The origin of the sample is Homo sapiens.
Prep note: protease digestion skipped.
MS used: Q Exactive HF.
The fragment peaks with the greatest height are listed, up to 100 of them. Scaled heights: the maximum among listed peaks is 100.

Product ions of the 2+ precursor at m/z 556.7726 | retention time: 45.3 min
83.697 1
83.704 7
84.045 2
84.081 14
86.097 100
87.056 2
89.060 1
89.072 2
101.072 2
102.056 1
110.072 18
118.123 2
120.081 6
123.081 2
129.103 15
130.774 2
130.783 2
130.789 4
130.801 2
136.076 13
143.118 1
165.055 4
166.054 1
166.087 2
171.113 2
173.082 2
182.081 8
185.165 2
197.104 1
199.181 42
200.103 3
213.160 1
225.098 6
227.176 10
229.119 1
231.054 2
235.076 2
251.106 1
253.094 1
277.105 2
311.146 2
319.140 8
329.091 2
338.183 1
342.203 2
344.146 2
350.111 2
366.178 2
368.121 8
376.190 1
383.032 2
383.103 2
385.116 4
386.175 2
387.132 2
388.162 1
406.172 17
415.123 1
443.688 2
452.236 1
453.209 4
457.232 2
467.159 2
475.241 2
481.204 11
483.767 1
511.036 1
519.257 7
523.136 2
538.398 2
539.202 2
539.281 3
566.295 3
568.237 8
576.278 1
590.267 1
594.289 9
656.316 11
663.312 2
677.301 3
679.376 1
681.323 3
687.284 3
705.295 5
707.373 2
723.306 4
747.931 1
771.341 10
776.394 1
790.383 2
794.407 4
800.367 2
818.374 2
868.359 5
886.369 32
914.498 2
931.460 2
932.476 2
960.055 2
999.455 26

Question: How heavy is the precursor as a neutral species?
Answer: Taking the proton mass 1.00728 off the m/z and then multiplying by 2 gives 1111.531 Da.

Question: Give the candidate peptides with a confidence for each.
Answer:
1. ILDDHISHY | near certain, 99%

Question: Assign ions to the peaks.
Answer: 182.081 y1+ +Y, 319.140 y2+ +H, 406.172 y3+ +S, 519.257 y4+ +I, 656.316 y5+ +H, 771.341 y6+ +D, 386.175 y6++, 886.369 y7+ +D, 443.688 y7++, 999.455 y8+ +L, 227.176 b2+ +IL, 342.203 b3+ +D, 457.232 b4+ +D, 594.289 b5+ +H, 707.373 b6+ +I, 794.407 b7+ +S, 931.460 b8+ +H, 388.162 y3-H2O+, 868.359 y7-H2O+, 576.278 b5-H2O+, 776.394 b7-H2O+, 199.181 a2+, 566.295 a5+, 679.376 a6+, 197.104 internal SH-CO, 225.098 internal SH, 229.119 internal LD, 253.094 internal DH, 338.183 internal HIS, 344.146 internal LDD, 366.178 internal DHI, 368.121 internal DDH, 453.209 internal DHIS, 475.241 internal HISH, 481.204 internal LDDH, 86.097 immonium L/I, 110.072 immonium H, 136.076 immonium Y

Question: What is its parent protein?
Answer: Mesoderm-specific transcript homolog protein (MEST, Q5EB52), residues 307 to 315.

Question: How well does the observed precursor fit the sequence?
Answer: The theoretical value, m/z 556.7722, yields a relative error of +0.7 ppm.